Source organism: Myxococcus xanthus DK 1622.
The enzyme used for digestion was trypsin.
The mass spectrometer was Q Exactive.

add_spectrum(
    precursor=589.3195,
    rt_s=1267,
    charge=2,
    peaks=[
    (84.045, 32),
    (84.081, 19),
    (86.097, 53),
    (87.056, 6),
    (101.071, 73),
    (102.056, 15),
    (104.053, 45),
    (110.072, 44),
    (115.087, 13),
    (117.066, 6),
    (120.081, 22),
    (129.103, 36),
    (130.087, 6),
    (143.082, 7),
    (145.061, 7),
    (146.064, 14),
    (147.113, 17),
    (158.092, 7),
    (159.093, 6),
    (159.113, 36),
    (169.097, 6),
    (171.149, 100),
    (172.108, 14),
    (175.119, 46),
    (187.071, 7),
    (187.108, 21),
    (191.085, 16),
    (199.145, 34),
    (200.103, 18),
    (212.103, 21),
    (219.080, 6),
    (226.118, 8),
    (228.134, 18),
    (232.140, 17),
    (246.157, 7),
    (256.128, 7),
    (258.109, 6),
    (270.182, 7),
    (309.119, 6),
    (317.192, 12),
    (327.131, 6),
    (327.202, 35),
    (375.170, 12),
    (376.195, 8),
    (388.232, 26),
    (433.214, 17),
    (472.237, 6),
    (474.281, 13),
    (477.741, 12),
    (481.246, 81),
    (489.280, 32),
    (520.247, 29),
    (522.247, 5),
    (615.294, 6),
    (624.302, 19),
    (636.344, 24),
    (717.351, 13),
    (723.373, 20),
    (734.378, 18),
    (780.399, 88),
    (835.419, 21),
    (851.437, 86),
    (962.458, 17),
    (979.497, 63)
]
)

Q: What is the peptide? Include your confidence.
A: VVQAGSFTAAAR
Match confidence: confident, 99%
Not ruled out: none

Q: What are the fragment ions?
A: 171.149 a2, 780.399 y8, 851.437 y9, 481.246 y10-H2O 2+, 101.071 Q immonium, 979.497 y10, 175.119 y1, 327.202 b3, 199.145 b2, 489.280 y5, 84.045 Q-NH3 immonium, 388.232 y4, 636.344 y6, 120.081 F immonium, 723.373 y7, 228.134 internal VQ, 200.103 internal QA, 962.458 y10-NH3, 172.108 internal QA-CO, 115.087 internal AA-CO, 317.192 y3, 158.092 y1-NH3, 246.157 y2, 143.082 internal AA, 145.061 internal GS, 117.066 internal GS-CO

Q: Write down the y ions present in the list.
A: y1, y2, y3, y4, y5, y6, y7, y8, y9 and y10.

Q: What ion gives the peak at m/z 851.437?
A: The peak at m/z 851.437 is assigned to y9, which represents the last 9 residues (AGSFTAAAR), charge 1+.

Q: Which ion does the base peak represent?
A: m/z 171.149, ion a2, the first 2 residues (VV), charge 1+, minus CO.